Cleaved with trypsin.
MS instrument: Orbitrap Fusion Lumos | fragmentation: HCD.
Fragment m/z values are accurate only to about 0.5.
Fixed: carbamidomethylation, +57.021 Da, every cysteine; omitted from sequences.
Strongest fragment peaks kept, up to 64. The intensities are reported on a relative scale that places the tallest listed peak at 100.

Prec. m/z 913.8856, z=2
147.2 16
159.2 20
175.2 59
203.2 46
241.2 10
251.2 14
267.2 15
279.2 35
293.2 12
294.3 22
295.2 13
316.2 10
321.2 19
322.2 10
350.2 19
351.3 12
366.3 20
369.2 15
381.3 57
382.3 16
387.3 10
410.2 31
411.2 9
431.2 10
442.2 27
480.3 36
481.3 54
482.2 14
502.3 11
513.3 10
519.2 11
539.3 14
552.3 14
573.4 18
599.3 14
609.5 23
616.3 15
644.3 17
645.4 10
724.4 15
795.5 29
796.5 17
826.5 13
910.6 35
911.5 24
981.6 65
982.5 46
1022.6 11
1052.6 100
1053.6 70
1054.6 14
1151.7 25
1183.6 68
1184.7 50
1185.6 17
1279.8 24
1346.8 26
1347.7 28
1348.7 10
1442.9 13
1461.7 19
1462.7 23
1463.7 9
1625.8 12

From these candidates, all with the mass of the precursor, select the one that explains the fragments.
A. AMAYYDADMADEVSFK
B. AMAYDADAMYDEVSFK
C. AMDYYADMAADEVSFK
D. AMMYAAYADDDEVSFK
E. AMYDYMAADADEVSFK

E, which is AMYDYMAADADEVSFK. For the b and y ions, the match counts are 9 for A, 9 for B, 13 for C, 9 for D and 18 for E.

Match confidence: almost certain, 99%
Peak annotations: y(10) at 1052.6 | y(10) M+1 at 1053.6 | y(11) at 1183.6 | y(9) at 981.6 | a(2) at 175.2 | y(3) at 381.3 | b(4) at 481.3 | y(11) M+1 at 1184.7 | b(2) at 203.2 | y(9) M+1 at 982.5 | y(4) at 480.3 | y(8) at 910.6 | y(7) at 795.5 | b(12) at 1347.7 | y(12) at 1346.8 | y(8) M+1 at 911.5 | y(5) at 609.5 | y(2) at 294.3 | b(3) at 366.3 | y(13) at 1461.7 | b(5) at 644.3 | y(7) M+1 at 796.5 | y(1) at 147.2 | y(3) M+1 at 382.3 | y(6) at 724.4 | a(5) at 616.3 | b(4) M+1 at 482.2 | b(12) M+1 at 1348.7